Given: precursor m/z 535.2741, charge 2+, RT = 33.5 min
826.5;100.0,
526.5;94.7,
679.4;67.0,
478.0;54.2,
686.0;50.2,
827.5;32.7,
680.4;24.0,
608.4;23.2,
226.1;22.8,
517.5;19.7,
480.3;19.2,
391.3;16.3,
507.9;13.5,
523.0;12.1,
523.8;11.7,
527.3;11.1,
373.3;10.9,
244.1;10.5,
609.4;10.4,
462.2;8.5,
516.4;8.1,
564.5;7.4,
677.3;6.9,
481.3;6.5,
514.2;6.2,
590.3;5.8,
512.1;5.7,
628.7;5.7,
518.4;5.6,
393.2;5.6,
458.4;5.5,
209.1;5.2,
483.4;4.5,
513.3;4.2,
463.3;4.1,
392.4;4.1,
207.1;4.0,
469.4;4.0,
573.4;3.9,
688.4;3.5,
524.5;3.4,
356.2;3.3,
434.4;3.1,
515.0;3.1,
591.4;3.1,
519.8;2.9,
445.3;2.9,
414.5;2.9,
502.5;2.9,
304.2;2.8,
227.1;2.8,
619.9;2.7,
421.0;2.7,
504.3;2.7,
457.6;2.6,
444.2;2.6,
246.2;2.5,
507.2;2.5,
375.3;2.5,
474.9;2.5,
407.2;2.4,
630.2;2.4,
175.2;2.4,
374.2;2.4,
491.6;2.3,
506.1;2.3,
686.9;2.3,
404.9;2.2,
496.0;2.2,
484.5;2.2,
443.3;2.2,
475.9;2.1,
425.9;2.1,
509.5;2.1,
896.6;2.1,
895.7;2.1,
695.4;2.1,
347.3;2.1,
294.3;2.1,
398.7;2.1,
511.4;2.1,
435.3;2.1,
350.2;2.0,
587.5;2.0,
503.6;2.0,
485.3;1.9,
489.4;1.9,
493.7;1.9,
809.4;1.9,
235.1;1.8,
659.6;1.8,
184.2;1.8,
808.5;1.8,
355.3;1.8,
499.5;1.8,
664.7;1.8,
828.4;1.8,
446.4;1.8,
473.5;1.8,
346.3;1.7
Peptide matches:
#1 DKFAQSFAR: 99%
Calculated monoisotopic mass: 1068.5352 Da; Bonds covered: 8 of 8; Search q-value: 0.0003; Source protein: Uncharacterized protein (BN1095_340104, A0A031WFX4); Protein's organism: Clostridioides difficile; Observed mass: 1068.534 Da; Stretches of unproven order: none
Fragment ions: y1 = 175.2; b2-H2O = 226.1; b2 = 244.1; y2 = 246.2; b3-H2O = 373.3; b3 = 391.3; b3 13C = 392.4; y3 = 393.2; b4-NH3 = 445.3; b4 = 462.2; y8++ = 478.0; y4 = 480.3; y4 13C = 481.3; parent-H2O++ = 526.5; b5-NH3 = 573.4; y5 = 608.4; y5 13C = 609.4; b6 = 677.3; y6 = 679.4; y6 13C = 680.4; y7 = 826.5; y7 13C = 827.5

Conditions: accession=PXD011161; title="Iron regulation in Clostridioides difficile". Sample organism: Clostridioides difficile 050-P50-2011. The sample: material: cells (cytoplasmic proteome); genotype: wild type; treatment: high iron; dose: 15 µM iron; time: exponential growth phase; medium: Clostridium difficile minimal medium (CDMM). The digesting enzyme was trypsin. Setup: LTQ Orbitrap Elite, CID. Fragment masses are of low resolution, good to about 0.5 m/z.